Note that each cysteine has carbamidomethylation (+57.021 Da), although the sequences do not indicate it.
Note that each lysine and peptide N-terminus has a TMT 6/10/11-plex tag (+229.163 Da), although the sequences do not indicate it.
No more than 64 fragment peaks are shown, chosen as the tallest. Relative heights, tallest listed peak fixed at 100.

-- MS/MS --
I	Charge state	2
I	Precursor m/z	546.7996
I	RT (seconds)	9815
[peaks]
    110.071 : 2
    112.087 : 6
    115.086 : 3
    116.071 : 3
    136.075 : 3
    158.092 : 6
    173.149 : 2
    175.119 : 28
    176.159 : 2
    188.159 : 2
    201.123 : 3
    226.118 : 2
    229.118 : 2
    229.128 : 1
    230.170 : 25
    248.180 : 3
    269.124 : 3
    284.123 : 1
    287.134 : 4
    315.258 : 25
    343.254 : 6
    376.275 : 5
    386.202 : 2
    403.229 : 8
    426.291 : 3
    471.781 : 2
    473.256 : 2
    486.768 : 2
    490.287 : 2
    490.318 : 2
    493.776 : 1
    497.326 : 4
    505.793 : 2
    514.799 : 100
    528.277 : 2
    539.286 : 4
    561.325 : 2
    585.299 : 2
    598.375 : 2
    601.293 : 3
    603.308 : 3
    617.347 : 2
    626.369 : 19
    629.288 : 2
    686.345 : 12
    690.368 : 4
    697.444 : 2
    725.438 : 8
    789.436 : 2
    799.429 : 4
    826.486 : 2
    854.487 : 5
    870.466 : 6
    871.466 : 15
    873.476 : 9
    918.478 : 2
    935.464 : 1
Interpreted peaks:
parent-CH4SO 2+ 514.799
y1 175.119
a1 315.258
cleaved tag 230.170
b4-CH4SO 626.369
y6-CH4SO 686.345
b5-CH4SO 725.438
y3 403.229
y1-NH3 158.092
b1 343.254
immonium R-NH3 112.087
b4 690.368
b3-CH4SO 497.326
y2-NH3 287.134
b2-CH4SO 426.291
y5 603.308
b2 490.287
b5 789.436
y5-H2O 585.299
b3 561.325
y3-NH3 386.202
b6 918.478
First choice: IM(+15.99)AEVER (prob. 98%)
Calculated monoisotopic mass: 1091.5848 Da
Precursor error: -0.1 ppm
Bond coverage: 6 of 6
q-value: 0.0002
Observed mass: 1091.585 Da

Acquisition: Sampled organism(s): Chlamydomonas reinhardtii. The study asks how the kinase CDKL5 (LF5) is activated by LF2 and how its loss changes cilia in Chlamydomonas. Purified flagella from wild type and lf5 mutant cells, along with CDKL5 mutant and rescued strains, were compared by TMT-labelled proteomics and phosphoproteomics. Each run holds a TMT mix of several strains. Conditions of this sample: method: TMT 6-plex, Q Exactive Plus. The sample was digested using trypsin. Fragmented using HCD.